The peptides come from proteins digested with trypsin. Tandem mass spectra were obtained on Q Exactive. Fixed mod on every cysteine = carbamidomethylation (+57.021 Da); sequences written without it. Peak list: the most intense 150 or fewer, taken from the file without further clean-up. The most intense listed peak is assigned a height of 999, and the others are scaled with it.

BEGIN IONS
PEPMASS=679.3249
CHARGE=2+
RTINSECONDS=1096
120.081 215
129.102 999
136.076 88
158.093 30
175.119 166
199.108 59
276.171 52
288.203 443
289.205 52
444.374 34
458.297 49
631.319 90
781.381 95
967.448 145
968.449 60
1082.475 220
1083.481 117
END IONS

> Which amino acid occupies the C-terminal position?
Arginine, R.

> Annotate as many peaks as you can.
175.119 → y1
288.203 → y2
781.381 → y6
967.448 → y8
1082.475 → y9
276.171 → b2
158.093 → y1-17
120.081 → F immonium
136.076 → Y immonium
289.205 → y2+i
968.449 → y8+i
1083.481 → y9+i

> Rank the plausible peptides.
FKDGEYQSDLR
Chance of being right: 98%

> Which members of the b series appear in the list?
b2.

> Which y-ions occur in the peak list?
y1, y2, y6, y8 and y9.

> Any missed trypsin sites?
Missed after K2; count 1.